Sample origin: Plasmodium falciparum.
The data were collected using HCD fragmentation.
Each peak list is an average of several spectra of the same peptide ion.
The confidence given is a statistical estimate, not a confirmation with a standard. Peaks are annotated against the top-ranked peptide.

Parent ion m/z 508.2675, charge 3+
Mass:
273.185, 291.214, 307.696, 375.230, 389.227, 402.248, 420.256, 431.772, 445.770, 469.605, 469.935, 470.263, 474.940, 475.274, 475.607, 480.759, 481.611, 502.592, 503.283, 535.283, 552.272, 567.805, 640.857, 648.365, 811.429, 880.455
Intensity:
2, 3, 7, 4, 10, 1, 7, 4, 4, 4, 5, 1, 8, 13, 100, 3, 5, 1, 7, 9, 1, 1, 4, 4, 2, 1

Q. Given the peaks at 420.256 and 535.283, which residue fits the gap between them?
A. The two peaks differ by 115.027; this matches aspartate (D), residue mass 115.027.

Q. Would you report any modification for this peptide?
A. Yep: an iTRAQ 4-plex tag on the N-terminus, an iTRAQ 4-plex tag on K1, phosphorylation on S3 and an iTRAQ 4-plex tag on K8.

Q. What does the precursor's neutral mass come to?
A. Take the m/z, subtract 1.00728, multiply what remains by 3, and you get 1521.781 Da.

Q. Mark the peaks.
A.
273.185,b2++
291.214,y1+
307.696,b3-H3PO4++
389.227,b4-H3PO4++
402.248,y2-H2O+
420.256,y2+
445.770,b5-H3PO4++
475.607,precursor-H3PO4+++
502.592,precursor-NH3+++
503.283,b6-H3PO4++
535.283,y3+
552.272,b6++
567.805,b7-H3PO4++
648.365,y4+
811.429,y5+
880.455,y6-H3PO4+

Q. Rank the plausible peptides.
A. (itraq4)-K(itraq4)QS(ph)YIDEK(itraq4)
Estimated confidence: near certain, 99%
Other possibilities: n/a

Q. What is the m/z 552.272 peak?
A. Identity of m/z 552.272: b6++ - the first 6 residues (KQSYID), charge 2+.

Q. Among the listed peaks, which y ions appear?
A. y1, y2, y3, y4 and y5.